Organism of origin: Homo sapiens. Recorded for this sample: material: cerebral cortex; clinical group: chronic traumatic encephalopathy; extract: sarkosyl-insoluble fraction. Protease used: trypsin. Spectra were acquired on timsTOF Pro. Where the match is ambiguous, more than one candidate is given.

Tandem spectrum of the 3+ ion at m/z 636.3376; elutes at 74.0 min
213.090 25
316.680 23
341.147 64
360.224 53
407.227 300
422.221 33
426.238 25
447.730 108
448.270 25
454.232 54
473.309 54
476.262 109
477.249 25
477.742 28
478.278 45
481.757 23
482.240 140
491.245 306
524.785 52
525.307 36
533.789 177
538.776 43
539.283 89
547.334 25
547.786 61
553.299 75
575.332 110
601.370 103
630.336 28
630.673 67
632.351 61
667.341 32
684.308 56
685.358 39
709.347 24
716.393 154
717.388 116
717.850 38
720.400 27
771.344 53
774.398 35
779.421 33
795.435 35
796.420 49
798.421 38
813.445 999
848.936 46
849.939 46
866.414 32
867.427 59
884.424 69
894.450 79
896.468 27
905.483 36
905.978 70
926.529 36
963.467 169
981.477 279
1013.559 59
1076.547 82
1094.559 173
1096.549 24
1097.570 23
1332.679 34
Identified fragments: {"y3": 360.224, "y4": 473.309, "y5": 601.370, "y6": 716.393, "y7": 813.445, "y7(2+)": 407.227, "y8": 926.529, "y9": 1013.559, "y12": 1332.679, "y16(2+)": 848.936, "y17(2+)": 905.483, "b5": 476.262, "b6": 575.332, "b7": 632.351, "b7(2+)": 316.680, "b8": 779.421, "b9": 894.450, "b9(2+)": 447.730, "b10": 981.477, "b10(2+)": 491.245, "b11": 1094.559, "b11(2+)": 547.786, "b14(2+)": 717.850, "b15(2+)": 774.398, "y7-H2O": 795.435, "y7-NH3": 796.420, "y17-H2O(2+)": 896.468, "b10-H2O": 963.467, "b10-H2O(2+)": 482.240, "b11-H2O": 1076.547, "b11-H2O(2+)": 538.776, "b14-NH3(2+)": 709.347, "a5": 448.270, "a6": 547.334, "p-H2O(3+)": 630.336, "int. PDQ": 341.147, "int. LPDQ": 454.232, "int. PDQLV": 553.299, "int. PDQLVN": 667.341, "y17(2+) iso1": 905.978}
Best match: PLAGHVGFDSLPDQLVNK [0.99]
Mods: none; Calculated mass: 1905.9949 Da; Intensity explained: 78%; Bond coverage: 13 of 17; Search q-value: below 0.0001; Protein: Septin-6 (SEPTIN6, Q14141); Specificity: one end was not made by the enzyme; Residues whose order the peaks leave open: A3-H5, V16-K18